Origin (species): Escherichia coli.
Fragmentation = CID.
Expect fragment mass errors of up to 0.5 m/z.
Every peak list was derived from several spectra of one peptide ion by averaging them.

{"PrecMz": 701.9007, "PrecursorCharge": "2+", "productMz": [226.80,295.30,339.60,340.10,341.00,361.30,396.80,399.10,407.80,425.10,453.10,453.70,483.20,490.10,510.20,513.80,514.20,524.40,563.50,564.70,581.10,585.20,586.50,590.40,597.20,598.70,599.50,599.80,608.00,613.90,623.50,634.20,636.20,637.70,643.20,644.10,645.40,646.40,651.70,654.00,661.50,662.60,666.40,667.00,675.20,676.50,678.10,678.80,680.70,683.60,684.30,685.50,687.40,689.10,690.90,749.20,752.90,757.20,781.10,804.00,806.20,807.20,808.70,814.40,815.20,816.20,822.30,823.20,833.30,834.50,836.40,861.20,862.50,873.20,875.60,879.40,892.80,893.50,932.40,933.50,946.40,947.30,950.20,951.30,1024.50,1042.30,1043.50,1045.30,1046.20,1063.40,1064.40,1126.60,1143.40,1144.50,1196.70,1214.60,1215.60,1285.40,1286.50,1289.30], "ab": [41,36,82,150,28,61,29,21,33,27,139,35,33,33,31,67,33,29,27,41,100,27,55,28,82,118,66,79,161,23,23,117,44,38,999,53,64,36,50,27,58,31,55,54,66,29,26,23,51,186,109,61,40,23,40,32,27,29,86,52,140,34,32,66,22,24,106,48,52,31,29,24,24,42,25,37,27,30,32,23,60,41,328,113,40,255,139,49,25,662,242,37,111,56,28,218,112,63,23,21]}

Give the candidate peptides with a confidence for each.
1. LLILGSGPAGYTAAV (confidence 0.99)

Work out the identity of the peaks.
581.10 is y6 | 749.20 is y8 | 806.20 is y9 | 950.20 is y11 | 1063.40 is y12 | 340.10 is b3 | 453.10 is b4 | 510.20 is b5 | 597.20 is b6 | 822.30 is b9 | 879.40 is b10 | 1042.30 is b11 | 1143.40 is b12 | 1214.60 is b13 | 634.20 is y7-H2O | 1045.30 is y12-H2O | 636.20 is b7-H2O | 425.10 is a4 | 807.20 is y9+i | 823.20 is b9+i | 951.30 is y11+i | 1043.50 is b11+i | 1046.20 is y12-H2O+i | 1064.40 is y12+i | 1144.50 is b12+i | 1215.60 is b13+i

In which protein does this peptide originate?
Thioredoxin reductase (trxB, P0A9P4), residues 9 to 23.

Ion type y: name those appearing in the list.
y6, y8, y9, y11 and y12.

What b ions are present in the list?
b3, b4, b5, b6, b9, b10, b11, b12 and b13.

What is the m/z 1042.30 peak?
The ion b11 gives the peak at m/z 1042.30; it corresponds to the first 11 residues (LLILGSGPAGY), charge 1+.